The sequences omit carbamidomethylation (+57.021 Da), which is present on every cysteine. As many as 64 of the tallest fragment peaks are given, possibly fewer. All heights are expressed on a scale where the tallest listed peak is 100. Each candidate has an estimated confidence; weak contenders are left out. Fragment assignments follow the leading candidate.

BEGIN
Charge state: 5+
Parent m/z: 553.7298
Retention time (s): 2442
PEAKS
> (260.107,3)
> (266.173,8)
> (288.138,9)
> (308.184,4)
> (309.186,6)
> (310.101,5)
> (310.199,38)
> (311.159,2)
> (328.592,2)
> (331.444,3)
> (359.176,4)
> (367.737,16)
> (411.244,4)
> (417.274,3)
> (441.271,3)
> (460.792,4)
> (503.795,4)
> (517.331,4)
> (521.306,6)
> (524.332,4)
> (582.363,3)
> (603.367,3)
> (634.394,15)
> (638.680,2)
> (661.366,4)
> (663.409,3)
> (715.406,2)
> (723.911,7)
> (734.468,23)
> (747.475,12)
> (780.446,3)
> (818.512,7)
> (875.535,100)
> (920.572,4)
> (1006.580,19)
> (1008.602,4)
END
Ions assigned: y3 +HVR (411.244); y4 +I (524.332); y6 +PI (734.468); y6++ (367.737); y7++ +V (417.274); y8 +S (920.572); y8++ (460.792); y9++ +L (517.331); y11++ +TA (603.367); b13++ (723.911); b14++ +L (780.446); b13-NH3++ (715.406)
Proposed sequence: IPIQHVGKPLDFTLTALSVPIIHVR
How sure: 90%
Other contenders: none
Modifications: none
Formula: C130H214N34O32
Error: -1.3 ppm
Intensity explained: 22%
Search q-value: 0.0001
Organism: Myxococcus xanthus
Observed mass: 2763.613 Da
Likely interfering peptide: VMGAILNLFK/2 at m/z 553.32, with b3 (288.138); b4 (359.176); y4 (521.306); y5 (634.394); y6 (747.475); y7 (818.512); y8 (875.535); y9 (1006.580)

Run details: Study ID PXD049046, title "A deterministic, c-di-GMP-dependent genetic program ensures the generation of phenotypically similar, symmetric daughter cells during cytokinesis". The origin of the sample is Myxococcus xanthus. Conditions of this sample: material: cells; treatment: biotin 100 µM and cephalexin 35 µg/ml; time: 4 h; medium: 1% CTT liquid medium; extract: streptavidin enrichment of biotinylated proteins, on-bead tryptic digest. Proteins were proteolysed with trypsin. Fragmentation was carried out by HCD, with Orbitrap Exploris 480 as the instrument.